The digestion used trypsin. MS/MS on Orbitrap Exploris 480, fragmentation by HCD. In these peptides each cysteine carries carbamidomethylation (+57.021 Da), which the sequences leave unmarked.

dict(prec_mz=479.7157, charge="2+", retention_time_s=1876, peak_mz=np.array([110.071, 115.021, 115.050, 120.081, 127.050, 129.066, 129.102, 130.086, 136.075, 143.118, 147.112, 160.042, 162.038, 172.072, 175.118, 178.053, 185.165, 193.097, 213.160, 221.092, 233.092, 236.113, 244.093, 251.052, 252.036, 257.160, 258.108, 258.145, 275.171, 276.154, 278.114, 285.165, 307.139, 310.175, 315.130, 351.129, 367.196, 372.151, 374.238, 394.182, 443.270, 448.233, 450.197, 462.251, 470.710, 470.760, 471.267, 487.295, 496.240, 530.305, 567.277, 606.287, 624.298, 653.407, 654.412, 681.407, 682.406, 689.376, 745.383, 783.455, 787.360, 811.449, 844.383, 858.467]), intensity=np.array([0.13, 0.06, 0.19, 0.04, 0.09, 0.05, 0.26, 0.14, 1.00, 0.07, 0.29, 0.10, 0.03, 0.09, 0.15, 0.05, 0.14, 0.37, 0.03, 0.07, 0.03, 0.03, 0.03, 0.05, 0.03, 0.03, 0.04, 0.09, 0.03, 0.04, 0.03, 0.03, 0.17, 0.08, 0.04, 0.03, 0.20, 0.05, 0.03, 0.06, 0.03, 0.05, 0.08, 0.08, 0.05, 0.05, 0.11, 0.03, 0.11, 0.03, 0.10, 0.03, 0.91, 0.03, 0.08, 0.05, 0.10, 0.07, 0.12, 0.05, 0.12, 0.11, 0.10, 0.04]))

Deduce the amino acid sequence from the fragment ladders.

The precursor ion (m/z 479.7157, charge 2+) has a neutral mass of 957.417 Da.

Series: y; read from: C-terminus; start: water plus a proton (19.018):
y1 147.112: +128.094 = K
y2 310.175: +163.063 = Y
y3 367.196: +57.021 = G
y4 496.240: +129.044 = E
y5 567.277: +71.037 = A
y6 624.298: +57.021 = G
y7 787.360: +163.062 = Y
y8 844.383: +57.023 = G
Gap between the last y ion and the whole peptide (MH+): 114.04 = a gap consistent with N, or G + G

b ions, from the N-terminus, starting at a proton (1.007):
b? 115.050: +114.043 = a gap consistent with N, or G + G
b? 172.072: +57.022 = G

What the steps support is [gap 114.043]GYGAEGYK; they leave the rest open.

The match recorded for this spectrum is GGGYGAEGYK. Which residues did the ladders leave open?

114.043 = GG (calculated 114.043)
Its calculated mass is 957.419 Da, and the precursor gives 957.417.

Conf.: very high, 99%
Labelled peaks: 147.11 (y1), 310.18 (y2), 367.20 (y3), 496.24 (y4), 567.28 (y5), 624.30 (y6), 787.36 (y7), 394.18 (y7++), 844.38 (y8), 115.05 (b2), 172.07 (b3), 129.10 (y1-H2O), 130.09 (y1-NH3), 606.29 (y6-H2O), 470.71 (precursor-H2O++), 129.07 (internal GA), 193.10 (internal GY-CO), 221.09 (internal GY), 258.11 (internal GAE), 278.11 (internal GGY), 315.13 (internal GAEG), 136.08 (Imm-Y)